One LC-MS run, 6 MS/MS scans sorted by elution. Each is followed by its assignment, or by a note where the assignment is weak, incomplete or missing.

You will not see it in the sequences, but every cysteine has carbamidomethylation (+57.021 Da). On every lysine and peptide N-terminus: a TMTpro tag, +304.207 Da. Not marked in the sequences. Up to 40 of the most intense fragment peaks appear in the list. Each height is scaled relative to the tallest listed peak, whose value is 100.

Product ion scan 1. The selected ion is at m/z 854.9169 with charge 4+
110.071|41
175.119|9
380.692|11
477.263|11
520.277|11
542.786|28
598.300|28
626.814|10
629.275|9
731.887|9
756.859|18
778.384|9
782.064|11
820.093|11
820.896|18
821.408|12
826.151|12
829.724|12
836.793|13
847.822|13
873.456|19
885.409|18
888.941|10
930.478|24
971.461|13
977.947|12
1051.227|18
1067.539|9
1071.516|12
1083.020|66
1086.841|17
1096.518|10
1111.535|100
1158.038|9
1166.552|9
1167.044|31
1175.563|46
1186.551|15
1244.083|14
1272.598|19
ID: GDEGPIGHQGPIGQEGAP[Oxidation]GRP[Oxidation]GSP[Oxidation]GLP[Oxidation]GMP[Oxidation]GR [outside chance, 25%]; else GDEGPIGHQGPIGQEGAP[Oxidation]GRP[Oxidation]GSP[Oxidation]GLPGM[Oxidation]P[Oxidation]GR [outside chance, 5%]; else GDEGPIGHQGPIGQEGAP[Oxidation]GRP[Oxidation]GSP[Oxidation]GLP[Oxidation]GM[Oxidation]PGR [outside chance, 5%]
The peaks do not settle the modification site.
Ions assigned under the best match: 110.07: imm H | 175.12: y1 | 477.26: b2 | 598.30: b9^2+ | 626.81: b10^2+ | 629.28: y6-NH3 | 731.89: b12^2+ | 756.86: y15^2+ | 782.06: b21^3+ | 820.90: y17^2+ | 829.72: y25^3+ | 873.46: b6 | 885.41: y18^2+ | 888.94: b15^2+ | 930.48: b7 | 977.95: y20^2+ | 1067.54: b8 | 1083.02: y22^2+ | 1111.54: y23^2+ | 1166.55: y24-H2O^2+ | 1167.04: y24-NH3^2+ | 1175.56: y24^2+ | 1186.55: y12 | 1244.08: y25^2+ | 1272.60: y26^2+

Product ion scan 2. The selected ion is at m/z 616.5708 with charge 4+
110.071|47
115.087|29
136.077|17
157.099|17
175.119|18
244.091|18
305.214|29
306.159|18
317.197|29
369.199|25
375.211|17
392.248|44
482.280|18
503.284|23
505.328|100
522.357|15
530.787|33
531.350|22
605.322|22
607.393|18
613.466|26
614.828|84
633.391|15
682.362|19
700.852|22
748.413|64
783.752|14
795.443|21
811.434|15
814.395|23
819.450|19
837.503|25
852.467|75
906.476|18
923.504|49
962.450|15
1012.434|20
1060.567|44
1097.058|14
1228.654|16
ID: SLQDASRGDPAHAGLAELGHR via the M+1 peak [probable, 90%]
Cleavages seen: 16 of 20
From protein: Pre-B-cell leukemia transcription factor-interacting protein 1 (PBXIP1, Q96AQ6)
Position in protein: 415-435
Ions assigned: 110.07: imm H | 175.12: y1 | 244.09: int(QD) | 305.21: tag ion | 369.20: y3 | 392.25: b1 | 482.28: y4 | 505.33: b2 | 530.79: y10^2+ | 614.83: y12^2+ | 633.39: b3 | 682.36: y6 | 700.85: y14^2+ | 748.41: b4 | 795.44: y7 | 819.45: b5 | 852.47: y8 | 906.48: b6 | 923.50: y9 | 1060.57: y10 | 1228.65: y12

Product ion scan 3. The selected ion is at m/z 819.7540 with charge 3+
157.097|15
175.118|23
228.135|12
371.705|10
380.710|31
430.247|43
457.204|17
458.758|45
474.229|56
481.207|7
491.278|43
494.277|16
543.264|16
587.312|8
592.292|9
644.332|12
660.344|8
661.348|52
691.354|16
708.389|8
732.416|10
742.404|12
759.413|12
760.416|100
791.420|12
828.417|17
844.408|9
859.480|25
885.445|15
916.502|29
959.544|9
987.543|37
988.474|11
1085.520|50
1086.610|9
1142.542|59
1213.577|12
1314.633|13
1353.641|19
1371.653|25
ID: GEP[Oxidation]GVVGAVGTAGP[Oxidation]SGPSGLP[Oxidation]GER [favoured, 70%]; else GEP[Oxidation]GVVGAVGTAGPSGP[Oxidation]SGLP[Oxidation]GER [outside chance, 5%]
The peaks do not settle the modification site.
Ions assigned under the best match: 157.10: int(GV) | 175.12: y1 | 228.14: int(VGA) | 457.20: y4-NH3 | 474.23: y4 | 491.28: b2 | 543.26: y11^2+ | 587.31: y5 | 644.33: y6 | 661.35: b4 | 732.42: a5 | 742.40: b5-H2O | 760.42: b5 | 828.42: y8 | 859.48: b6 | 885.45: y9 | 916.50: b7 | 959.54: a8 | 987.54: b8 | 1085.52: y11 | 1086.61: b9 | 1142.54: y12 | 1213.58: y13 | 1314.63: y14 | 1353.64: y15-H2O | 1371.65: y15

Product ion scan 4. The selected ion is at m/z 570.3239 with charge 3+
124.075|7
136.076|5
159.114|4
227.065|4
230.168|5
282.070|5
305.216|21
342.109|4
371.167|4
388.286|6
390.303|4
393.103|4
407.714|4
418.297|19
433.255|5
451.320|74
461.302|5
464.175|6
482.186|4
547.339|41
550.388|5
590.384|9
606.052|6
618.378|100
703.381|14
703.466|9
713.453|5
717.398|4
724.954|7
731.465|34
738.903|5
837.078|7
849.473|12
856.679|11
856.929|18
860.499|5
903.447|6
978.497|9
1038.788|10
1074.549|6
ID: LEAIEDDS[Dehydrated]VK [outside chance, 30%]; else LEAIEDD[Dehydrated]SVK [outside chance, 30%]; else LEAIED[Dehydrated]DSVK [outside chance, 30%]
The peaks do not settle the modification site.
From protein: Ubiquitin carboxyl-terminal hydrolase 14 (USP14, P54578)
Position in protein: 215-224
Ions assigned under the best match: 305.22: tag ion | 390.30: a1 | 418.30: b1 | 451.32: y1 | 547.34: b2 | 550.39: y2 | 590.38: a3 | 618.38: b3 | 703.47: a4 | 713.45: b4-H2O | 717.40: y4-NH3 | 731.47: b4 | 849.47: y5 | 860.50: b5 | 978.50: y6 | 1074.55: y7-NH3

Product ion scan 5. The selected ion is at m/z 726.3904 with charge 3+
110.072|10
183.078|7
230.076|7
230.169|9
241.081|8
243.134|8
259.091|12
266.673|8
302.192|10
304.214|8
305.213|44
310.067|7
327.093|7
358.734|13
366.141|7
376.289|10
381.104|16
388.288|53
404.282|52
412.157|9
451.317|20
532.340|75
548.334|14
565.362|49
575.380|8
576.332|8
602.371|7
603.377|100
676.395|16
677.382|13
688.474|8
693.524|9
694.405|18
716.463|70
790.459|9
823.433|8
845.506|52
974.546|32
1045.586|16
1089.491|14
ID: VQALEEANND[Dehydrated]LENK [probable, 85%]
Precursor mass error: -5.8 ppm
Cleavages seen: 10 of 13
From protein: Keratin, type I cytoskeletal 9 (KRT9, P35527)
Position in protein: 171-184
Ions assigned: 241.08: int(EE-H2O) | 243.13: int(LE) | 259.09: int(EE) | 305.21: tag ion | 376.29: a1 | 404.28: b1 | 451.32: y1 | 532.34: b2 | 548.33: y2-NH3 | 565.36: y2 | 575.38: a3 | 603.38: b3 | 676.40: y3-H2O | 677.38: y3-NH3 | 694.41: y3 | 716.46: b4 | 790.46: y4-NH3 | 845.51: b5 | 974.55: b6 | 1045.59: b7

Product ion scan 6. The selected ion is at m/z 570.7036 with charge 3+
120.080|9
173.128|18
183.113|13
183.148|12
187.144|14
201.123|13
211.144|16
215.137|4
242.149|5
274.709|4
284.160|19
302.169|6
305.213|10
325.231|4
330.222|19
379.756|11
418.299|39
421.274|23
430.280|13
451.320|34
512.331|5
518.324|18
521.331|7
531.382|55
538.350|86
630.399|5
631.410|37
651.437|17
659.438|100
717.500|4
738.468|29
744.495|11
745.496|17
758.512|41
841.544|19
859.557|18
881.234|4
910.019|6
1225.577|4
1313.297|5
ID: LLQVTISLSK [secure, 99%]
Precursor mass error: -3.4 ppm
Cleavages seen: 9 of 9
From protein: Neural cell adhesion molecule 2 (NCAM2, O15394)
Position in protein: 20-29
Ions assigned: 173.13: int(VT-CO) | 183.11: int(VT-H2O) | 187.14: int(TI-CO) | 201.12: int(VT) | 215.14: int(TI) | 242.15: int(LQ) | 284.16: int(TIS-H2O) | 302.17: int(TIS) | 305.21: tag ion | 418.30: b1 | 451.32: y1 | 521.33: y2-NH3 | 531.38: b2 | 538.35: y2 | 651.44: y3 | 659.44: b3 | 738.47: y4 | 758.51: b4 | 841.54: b5-H2O | 859.56: b5

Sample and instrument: The analysed material came from Homo sapiens. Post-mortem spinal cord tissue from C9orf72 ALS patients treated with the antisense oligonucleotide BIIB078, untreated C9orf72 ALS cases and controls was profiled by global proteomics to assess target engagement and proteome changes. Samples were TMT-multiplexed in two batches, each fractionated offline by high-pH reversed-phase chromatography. Sample conditions: run type: fraction series; material: spinal cord tissue; extract: high-pH reversed-phase peptide fraction; fraction: 54. The enzyme used for digestion was trypsin. The instrument was Orbitrap Astral, and the fragmentation method was HCD.